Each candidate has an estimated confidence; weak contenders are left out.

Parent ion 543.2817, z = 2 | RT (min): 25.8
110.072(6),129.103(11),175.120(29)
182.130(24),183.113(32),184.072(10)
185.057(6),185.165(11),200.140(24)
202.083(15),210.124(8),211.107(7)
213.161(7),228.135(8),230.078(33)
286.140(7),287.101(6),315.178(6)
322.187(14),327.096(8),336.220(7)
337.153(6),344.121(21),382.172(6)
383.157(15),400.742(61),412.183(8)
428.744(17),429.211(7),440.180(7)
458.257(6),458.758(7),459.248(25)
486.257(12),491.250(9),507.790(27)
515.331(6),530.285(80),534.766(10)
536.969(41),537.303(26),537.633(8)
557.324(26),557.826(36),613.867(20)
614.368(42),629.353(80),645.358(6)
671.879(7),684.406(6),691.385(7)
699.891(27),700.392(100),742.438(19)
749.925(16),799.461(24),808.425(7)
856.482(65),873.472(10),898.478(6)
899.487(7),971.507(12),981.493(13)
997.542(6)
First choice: NDGGLVAHFR (0.99)
Molecular formula: C47H72N16O14 | Mass error: +6.9 ppm | Share of listed intensity explained: 41% | Cleavages seen: 9 of 9 | Protein match: 3-isopropylmalate dehydratase small subunit (leuD, A0A1M6IT39) | Protein positions: 149-158
Peaks accounted for:
y1	175.120
y2	322.187
y3	459.248
y4	530.285
y5	629.353
y5++	315.178
y6	742.438
y7	799.461
y8	856.482
y8++	428.744
y9	971.507
y9++	486.257
b2	230.078
b3	287.101
b4	344.121
b4-NH3	327.096
b5-NH3	440.180
a2	202.083
precursor-NH3++	534.766
int. GGL	228.135
imm. H	110.072

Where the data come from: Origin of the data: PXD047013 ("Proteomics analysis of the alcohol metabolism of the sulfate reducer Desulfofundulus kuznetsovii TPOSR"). This one is from Desulfofundulus sp. TPOSR. Sample details: strain: TPOSR (DSM 110707); genome: GCF_011393055.1; material: cells; treatment: lactate (20 mM) as electron donor; time: mid-exponential phase. Proteolysis: trypsin. Mass spectrometer: Orbitrap Exploris 480. Fragmentation method: HCD.